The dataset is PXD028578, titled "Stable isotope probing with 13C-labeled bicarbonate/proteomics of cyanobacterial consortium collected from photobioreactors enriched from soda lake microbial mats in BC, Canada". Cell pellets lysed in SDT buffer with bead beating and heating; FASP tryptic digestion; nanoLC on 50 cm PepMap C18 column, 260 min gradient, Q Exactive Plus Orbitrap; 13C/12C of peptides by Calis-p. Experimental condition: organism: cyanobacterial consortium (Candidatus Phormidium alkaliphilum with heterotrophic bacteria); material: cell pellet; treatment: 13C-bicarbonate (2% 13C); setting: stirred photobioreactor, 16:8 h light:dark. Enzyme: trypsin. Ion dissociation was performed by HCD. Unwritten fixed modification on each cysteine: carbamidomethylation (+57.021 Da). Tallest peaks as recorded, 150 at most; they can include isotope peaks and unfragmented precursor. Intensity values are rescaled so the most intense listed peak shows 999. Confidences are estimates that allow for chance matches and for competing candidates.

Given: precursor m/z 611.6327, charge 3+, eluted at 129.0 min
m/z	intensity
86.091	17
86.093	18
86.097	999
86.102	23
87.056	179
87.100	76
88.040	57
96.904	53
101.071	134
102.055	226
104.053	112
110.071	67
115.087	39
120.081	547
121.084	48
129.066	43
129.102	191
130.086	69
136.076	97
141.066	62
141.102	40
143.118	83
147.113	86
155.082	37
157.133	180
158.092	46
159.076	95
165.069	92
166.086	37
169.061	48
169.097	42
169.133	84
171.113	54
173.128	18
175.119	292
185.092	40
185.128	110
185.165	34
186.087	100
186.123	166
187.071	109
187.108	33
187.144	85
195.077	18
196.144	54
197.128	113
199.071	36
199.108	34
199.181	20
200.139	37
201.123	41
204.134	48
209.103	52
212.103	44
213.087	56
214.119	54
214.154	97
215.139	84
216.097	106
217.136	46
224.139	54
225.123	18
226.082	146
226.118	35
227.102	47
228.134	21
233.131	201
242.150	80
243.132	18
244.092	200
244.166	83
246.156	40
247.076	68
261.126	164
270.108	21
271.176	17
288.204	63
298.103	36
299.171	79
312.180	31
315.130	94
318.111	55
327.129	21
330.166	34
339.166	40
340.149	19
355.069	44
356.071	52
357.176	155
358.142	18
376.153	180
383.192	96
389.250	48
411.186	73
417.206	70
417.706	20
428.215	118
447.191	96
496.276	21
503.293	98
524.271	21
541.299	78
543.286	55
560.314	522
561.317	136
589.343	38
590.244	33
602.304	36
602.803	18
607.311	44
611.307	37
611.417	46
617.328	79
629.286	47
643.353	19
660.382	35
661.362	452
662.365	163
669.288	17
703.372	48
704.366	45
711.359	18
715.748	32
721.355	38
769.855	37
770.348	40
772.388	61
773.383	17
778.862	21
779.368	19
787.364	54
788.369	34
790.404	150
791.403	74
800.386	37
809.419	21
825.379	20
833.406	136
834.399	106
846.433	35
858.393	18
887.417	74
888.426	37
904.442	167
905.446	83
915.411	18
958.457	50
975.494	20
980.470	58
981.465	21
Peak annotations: y1 (175.119) | y2 (288.204) | y3 (389.250) | y4 (503.293) | y5 (560.314) | y6 (661.362) | y7 (790.404) | y8 (904.442) | b2 (185.128) | b3 (299.171) | b4 (428.215) | b5 (541.299) | b7 (787.364) | y1-NH3 (158.092) | y3-H2O++ (186.123) | y5-NH3 (543.286) | y6-H2O (643.353) | y7-H2O (772.388) | y8-NH3 (887.417) | y9-NH3 (958.457) | b4-NH3 (411.186) | b5-NH3 (524.271) | a2 (157.133) | a3 (271.176) | internal-ANE (315.130) | internal-MDA (318.111) | internal-NEL-H2O (339.166) | internal-NEL (357.176) | imm L/I (86.097) | imm N (87.056) | imm D (88.040) | imm E (102.055) | imm M (104.053) | imm L/I iso1 (87.100) | y5 iso1 (561.317) | y6 iso1 (662.365) | b7 iso1 (788.369) | y7 iso1 (791.403) | y8-NH3 iso1 (888.426) | y8 iso1 (905.446)
Peptide: LANELMDAANETGNTIR (0.99)
PTMs: none
Calculated mass: 1831.8734 Da
Precursor mass error: +1.6 ppm
Share of listed intensity explained: 45%
Bonds covered: 13 of 16
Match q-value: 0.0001
Neutral mass: 1831.876 Da
Order not fixed by the main ion series: L1-A2, M6-D7